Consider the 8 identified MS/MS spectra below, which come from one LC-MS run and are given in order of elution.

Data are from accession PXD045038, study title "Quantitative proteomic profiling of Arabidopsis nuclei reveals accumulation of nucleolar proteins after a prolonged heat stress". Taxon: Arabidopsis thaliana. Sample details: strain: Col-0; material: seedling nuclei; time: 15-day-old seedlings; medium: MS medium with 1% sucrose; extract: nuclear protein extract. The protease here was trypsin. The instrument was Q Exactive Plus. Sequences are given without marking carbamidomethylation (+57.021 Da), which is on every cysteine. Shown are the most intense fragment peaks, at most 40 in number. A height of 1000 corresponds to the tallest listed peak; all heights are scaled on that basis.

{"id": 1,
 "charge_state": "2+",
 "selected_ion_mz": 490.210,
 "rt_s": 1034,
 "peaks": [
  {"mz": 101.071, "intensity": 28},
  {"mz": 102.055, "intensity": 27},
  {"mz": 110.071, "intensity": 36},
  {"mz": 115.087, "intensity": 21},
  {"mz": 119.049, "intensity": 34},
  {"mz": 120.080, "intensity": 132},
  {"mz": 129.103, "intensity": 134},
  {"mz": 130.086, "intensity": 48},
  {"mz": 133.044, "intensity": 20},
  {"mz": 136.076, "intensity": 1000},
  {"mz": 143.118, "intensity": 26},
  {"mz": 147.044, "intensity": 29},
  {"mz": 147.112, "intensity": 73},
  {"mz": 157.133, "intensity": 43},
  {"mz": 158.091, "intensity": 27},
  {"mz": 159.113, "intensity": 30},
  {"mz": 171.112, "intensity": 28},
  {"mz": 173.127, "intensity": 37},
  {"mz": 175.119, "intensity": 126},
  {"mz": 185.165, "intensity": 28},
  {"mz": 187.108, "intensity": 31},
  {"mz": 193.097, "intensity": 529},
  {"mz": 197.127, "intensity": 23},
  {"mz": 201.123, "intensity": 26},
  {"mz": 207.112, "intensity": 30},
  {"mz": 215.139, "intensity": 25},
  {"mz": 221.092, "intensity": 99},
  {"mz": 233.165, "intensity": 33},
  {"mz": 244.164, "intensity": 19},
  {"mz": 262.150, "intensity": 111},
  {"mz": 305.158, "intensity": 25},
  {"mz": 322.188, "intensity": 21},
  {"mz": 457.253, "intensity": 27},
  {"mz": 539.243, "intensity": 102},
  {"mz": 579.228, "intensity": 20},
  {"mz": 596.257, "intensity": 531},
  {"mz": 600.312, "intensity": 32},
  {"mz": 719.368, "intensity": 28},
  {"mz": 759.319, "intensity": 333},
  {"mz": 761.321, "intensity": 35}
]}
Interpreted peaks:
m/z 120.080: imm F
m/z 133.044: imm C(cam)
m/z 136.076: imm Y
m/z 158.091: y1-NH3
m/z 175.119: y1
m/z 193.097: a2
m/z 221.092: b2
m/z 305.158: y2-NH3
m/z 322.188: y2
m/z 539.243: y4
m/z 579.228: y5-NH3
m/z 596.257: y5
m/z 759.319: y6
Matches: {"GYYGGCFR": 0.99}

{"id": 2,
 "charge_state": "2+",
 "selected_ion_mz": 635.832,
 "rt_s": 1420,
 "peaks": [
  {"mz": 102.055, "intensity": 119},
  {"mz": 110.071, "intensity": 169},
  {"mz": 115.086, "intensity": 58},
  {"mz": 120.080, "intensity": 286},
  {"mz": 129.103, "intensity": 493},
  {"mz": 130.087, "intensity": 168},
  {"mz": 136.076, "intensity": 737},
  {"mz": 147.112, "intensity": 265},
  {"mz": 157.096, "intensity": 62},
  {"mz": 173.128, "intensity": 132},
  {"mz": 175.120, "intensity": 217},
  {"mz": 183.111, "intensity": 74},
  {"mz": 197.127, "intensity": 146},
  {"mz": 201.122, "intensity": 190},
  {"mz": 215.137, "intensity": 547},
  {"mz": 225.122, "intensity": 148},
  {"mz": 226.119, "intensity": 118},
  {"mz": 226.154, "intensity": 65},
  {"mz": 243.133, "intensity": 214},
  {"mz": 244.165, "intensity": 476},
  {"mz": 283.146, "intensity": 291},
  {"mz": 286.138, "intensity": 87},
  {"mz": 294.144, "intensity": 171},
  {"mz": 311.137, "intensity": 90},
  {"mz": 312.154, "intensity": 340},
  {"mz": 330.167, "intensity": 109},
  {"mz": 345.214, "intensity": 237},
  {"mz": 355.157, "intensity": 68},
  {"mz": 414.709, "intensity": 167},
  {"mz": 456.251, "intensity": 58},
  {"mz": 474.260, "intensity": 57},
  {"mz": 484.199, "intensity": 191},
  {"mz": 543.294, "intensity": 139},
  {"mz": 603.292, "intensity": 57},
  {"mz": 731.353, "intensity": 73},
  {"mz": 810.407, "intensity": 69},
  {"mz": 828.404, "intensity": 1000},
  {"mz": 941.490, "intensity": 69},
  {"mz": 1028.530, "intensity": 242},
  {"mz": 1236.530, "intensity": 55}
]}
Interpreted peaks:
m/z 102.055: a1
m/z 129.103: y1-H2O
m/z 130.087: y1-NH3
m/z 147.112: y1
m/z 173.128: int. LS-CO
m/z 183.111: int. LS-H2O
m/z 201.122: int. LS
m/z 215.137: a2
m/z 225.122: b2-H2O
m/z 226.119: int. PQ
m/z 243.133: b2
m/z 312.154: b3-H2O
m/z 330.167: b3
m/z 345.214: y3
m/z 355.157: int. PQE
m/z 414.709: y7++
m/z 456.251: y4-H2O
m/z 474.260: y4
m/z 484.199: int. PQEE
m/z 603.292: y5
m/z 731.353: y6
m/z 810.407: y7-H2O
m/z 828.404: y7
m/z 941.490: y8
m/z 1028.530: y9
Matches: {"ELSLPQEEPTK": 0.95, "ELSLPQEETPK": 0.05}
These differ by one swap of neighbours.

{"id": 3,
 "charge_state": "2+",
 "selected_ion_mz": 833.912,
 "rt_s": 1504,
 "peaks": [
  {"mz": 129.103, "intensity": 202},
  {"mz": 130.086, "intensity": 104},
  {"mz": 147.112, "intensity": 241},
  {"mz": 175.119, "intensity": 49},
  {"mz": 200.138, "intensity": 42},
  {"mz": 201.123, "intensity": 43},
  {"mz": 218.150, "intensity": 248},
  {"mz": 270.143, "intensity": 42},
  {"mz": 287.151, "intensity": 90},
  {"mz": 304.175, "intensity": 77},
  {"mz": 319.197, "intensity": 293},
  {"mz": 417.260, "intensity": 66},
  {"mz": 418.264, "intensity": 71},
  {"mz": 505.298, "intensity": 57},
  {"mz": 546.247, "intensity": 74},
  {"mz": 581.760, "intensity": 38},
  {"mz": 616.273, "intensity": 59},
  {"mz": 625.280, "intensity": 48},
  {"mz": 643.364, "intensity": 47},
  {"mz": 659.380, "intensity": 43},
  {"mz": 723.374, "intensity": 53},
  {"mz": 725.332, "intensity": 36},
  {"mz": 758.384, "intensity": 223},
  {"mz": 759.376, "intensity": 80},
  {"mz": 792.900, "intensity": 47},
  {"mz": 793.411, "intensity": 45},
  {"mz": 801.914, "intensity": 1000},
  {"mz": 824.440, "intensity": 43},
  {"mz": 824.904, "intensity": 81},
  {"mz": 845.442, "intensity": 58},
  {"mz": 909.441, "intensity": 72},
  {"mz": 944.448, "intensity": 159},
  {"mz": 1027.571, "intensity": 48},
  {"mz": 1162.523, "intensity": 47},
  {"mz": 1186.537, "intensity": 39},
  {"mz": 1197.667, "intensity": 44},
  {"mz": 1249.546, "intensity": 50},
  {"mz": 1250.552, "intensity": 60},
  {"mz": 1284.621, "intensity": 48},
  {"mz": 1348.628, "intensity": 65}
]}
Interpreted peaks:
m/z 129.103: y1-H2O
m/z 130.086: y1-NH3
m/z 147.112: y1
m/z 200.138: y2-H2O
m/z 201.123: y2-NH3
m/z 218.150: y2
m/z 287.151: b2-NH3
m/z 304.175: b2
m/z 319.197: y3
m/z 417.260: b3
m/z 418.264: y4
m/z 505.298: y5
m/z 546.247: b9++
m/z 581.760: b10++
m/z 616.273: b11-H2O++
m/z 625.280: b11++
m/z 643.364: b5
m/z 723.374: y7
m/z 725.332: b13++
m/z 758.384: b6
m/z 801.914: parent-CH4SO++
m/z 824.904: parent-H2O++
m/z 845.442: y9-CH4SO
m/z 909.441: y9
m/z 944.448: b8
m/z 1162.523: b10
m/z 1249.546: b11
m/z 1250.552: y12
m/z 1284.621: b12-CH4SO
m/z 1348.628: b12
Matches: {"FRLPEDADM(ox)ASVTAK": 0.99}

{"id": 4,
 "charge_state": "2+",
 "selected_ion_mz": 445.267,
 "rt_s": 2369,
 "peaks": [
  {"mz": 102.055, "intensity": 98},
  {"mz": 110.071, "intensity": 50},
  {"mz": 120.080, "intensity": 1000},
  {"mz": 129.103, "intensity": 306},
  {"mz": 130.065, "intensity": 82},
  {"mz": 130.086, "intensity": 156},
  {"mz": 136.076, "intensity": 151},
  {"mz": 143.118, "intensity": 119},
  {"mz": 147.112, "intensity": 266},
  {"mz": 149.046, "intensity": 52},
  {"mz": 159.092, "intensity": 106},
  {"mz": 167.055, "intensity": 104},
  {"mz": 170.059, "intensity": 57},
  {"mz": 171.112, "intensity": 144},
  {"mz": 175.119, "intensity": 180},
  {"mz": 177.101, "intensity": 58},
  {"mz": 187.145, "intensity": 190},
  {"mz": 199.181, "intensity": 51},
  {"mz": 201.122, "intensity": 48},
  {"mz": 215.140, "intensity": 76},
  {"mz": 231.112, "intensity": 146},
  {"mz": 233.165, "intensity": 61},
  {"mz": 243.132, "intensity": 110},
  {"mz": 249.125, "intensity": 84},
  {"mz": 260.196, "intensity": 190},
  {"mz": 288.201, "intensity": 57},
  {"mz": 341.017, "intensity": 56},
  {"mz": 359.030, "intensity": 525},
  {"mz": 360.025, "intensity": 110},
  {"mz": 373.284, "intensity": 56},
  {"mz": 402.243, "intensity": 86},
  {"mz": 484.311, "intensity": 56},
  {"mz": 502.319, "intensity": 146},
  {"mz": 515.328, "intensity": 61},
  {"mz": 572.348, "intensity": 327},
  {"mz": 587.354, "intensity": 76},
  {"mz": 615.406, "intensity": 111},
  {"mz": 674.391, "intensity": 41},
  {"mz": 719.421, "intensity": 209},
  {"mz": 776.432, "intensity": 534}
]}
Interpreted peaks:
m/z 120.080: imm F
m/z 143.118: a2
m/z 171.112: b2
m/z 175.119: y1
m/z 288.201: y2
m/z 402.243: y3
m/z 515.328: y4
m/z 572.348: y5
m/z 719.421: y6
m/z 776.432: y7
Matches: {"IGFGINLR": 0.99}

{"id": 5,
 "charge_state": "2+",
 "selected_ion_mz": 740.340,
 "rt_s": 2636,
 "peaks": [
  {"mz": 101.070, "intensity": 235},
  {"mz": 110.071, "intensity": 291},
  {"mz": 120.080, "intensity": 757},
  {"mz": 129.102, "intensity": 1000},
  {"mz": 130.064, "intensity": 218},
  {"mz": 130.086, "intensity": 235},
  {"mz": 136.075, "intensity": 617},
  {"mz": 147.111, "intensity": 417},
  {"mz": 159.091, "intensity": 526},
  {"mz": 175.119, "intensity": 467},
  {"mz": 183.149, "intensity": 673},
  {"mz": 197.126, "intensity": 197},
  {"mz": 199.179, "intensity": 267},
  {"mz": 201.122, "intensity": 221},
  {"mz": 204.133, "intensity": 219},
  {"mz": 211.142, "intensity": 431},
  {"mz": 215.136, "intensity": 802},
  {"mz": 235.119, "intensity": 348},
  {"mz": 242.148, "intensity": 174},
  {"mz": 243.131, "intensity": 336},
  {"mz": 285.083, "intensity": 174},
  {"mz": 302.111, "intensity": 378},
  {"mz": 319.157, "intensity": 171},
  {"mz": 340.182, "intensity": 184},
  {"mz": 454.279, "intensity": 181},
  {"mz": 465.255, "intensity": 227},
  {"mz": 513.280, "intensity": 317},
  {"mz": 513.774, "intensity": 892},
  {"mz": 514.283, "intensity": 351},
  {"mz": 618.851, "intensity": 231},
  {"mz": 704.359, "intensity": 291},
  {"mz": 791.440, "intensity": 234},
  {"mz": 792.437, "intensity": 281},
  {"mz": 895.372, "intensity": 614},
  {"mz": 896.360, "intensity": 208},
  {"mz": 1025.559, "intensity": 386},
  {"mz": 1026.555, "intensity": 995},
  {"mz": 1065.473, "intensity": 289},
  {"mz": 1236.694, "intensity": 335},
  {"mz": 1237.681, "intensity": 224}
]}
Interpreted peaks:
m/z 101.070: imm Q
m/z 159.091: imm W
m/z 175.119: y1
m/z 302.111: b2
m/z 895.372: y8
m/z 1065.473: y10
Matches: {"WDLGLGGQSMEMR": 0.90}

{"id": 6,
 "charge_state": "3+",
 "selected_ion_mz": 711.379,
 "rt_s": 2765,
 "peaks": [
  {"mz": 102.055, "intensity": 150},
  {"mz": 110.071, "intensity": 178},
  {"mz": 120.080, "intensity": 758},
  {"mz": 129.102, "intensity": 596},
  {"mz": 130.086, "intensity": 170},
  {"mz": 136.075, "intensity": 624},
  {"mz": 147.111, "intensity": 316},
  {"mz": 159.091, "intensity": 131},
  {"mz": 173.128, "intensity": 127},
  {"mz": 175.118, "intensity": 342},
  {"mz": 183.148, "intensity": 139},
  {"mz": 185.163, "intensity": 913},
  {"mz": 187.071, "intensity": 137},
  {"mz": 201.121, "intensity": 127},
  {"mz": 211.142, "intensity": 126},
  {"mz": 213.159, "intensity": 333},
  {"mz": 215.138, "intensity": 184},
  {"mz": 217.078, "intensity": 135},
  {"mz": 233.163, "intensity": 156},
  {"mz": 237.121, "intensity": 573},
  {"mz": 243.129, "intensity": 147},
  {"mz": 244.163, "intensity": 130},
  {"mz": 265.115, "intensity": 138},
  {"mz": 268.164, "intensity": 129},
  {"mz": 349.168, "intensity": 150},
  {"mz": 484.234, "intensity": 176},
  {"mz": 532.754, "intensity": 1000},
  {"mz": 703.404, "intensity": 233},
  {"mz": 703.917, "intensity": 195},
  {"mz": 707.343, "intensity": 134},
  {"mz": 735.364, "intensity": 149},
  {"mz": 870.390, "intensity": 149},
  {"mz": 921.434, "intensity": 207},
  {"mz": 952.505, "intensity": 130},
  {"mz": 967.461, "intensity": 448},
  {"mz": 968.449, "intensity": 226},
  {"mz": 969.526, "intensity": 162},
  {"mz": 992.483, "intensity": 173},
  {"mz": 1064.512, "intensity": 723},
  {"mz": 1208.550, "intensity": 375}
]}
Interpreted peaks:
m/z 102.055: imm E
m/z 120.080: imm F
m/z 136.075: imm Y
m/z 175.118: y1
m/z 183.148: a2
m/z 211.142: b2
m/z 243.129: y4-H2O++
m/z 268.164: b5-H2O++
m/z 484.234: y8++
m/z 532.754: y9++
m/z 707.343: y6
m/z 952.505: b9-NH3
m/z 967.461: y8
m/z 969.526: b9
m/z 1064.512: y9
Matches: {"IPVKDMVVSVPPYFGQAER": 0.90}

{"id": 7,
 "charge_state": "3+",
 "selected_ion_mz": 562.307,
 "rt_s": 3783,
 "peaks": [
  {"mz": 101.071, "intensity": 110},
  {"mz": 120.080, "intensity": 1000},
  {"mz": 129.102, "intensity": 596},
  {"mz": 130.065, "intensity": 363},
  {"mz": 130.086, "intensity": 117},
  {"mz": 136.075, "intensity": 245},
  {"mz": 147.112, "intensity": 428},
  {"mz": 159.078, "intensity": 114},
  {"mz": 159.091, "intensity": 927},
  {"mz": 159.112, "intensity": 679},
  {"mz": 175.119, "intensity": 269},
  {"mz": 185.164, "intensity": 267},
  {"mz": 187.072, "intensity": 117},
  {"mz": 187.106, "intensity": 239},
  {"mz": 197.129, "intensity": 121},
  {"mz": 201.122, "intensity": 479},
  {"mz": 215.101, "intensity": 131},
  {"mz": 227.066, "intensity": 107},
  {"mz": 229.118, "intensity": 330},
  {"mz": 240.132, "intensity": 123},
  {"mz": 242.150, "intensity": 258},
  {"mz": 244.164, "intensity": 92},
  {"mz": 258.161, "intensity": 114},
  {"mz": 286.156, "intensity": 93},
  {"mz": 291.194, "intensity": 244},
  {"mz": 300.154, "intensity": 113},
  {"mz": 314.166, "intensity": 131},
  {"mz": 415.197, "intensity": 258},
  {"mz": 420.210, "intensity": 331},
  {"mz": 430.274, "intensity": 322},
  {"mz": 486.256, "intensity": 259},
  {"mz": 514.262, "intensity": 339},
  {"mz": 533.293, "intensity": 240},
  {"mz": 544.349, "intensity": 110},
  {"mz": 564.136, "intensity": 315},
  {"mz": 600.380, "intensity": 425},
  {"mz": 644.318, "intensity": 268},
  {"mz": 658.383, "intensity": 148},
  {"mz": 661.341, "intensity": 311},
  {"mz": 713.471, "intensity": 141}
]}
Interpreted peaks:
m/z 129.102: y1-H2O
m/z 130.086: y1-NH3
m/z 147.112: y1
m/z 159.091: imm W
m/z 201.122: a2
m/z 229.118: b2
m/z 415.197: b3
m/z 514.262: b4
m/z 544.349: y5
m/z 658.383: y6
Matches: {"VEWVVLDWNVNAIK": 0.90}

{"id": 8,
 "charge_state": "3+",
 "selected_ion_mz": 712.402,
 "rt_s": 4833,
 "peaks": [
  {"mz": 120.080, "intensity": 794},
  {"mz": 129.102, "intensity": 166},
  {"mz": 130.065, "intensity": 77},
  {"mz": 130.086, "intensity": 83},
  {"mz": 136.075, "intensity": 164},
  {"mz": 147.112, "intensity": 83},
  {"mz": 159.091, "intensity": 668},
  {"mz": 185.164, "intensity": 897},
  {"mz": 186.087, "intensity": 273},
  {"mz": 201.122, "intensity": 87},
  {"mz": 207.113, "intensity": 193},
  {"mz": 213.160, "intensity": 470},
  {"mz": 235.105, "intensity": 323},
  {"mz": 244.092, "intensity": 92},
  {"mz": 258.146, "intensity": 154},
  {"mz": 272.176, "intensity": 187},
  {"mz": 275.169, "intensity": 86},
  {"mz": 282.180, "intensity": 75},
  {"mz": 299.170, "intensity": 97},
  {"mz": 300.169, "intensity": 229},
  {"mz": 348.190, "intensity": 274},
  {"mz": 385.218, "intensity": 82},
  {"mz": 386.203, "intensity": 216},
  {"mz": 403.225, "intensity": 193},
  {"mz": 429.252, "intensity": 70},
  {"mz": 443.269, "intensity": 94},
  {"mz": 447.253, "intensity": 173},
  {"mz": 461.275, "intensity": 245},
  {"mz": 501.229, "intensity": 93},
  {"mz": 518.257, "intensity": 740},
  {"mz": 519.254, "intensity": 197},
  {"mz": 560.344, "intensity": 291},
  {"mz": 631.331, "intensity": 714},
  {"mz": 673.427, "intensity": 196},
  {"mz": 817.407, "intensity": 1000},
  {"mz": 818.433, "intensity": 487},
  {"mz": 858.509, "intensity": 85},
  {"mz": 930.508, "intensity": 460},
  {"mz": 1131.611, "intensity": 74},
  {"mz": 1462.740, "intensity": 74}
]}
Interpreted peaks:
m/z 120.080: imm F
m/z 129.102: y1-H2O
m/z 130.086: y1-NH3
m/z 147.112: y1
m/z 159.091: imm W
m/z 185.164: a2
m/z 186.087: int. GQ
m/z 201.122: int. SL
m/z 207.113: int. SF-CO
m/z 213.160: b2
m/z 235.105: int. SF
m/z 244.092: int. DQ
m/z 258.146: y2-NH3
m/z 272.176: int. LW-CO
m/z 275.169: y2
m/z 282.180: b3-H2O
m/z 299.170: int. IGQ
m/z 300.169: int. LW
m/z 348.190: int. SFL
m/z 385.218: y3-H2O
m/z 386.203: y3-NH3
m/z 403.225: y3
m/z 429.252: b4-H2O
m/z 447.253: b4
m/z 461.275: int. SFLI
m/z 501.229: y4-NH3
m/z 518.257: y4
m/z 560.344: b5
m/z 631.331: y5
m/z 673.427: b6
m/z 817.407: y6
m/z 858.509: b8
m/z 930.508: y7
m/z 1462.740: y12
Matches: {"IVSFLIGQFSLLWIDQQK": 0.99}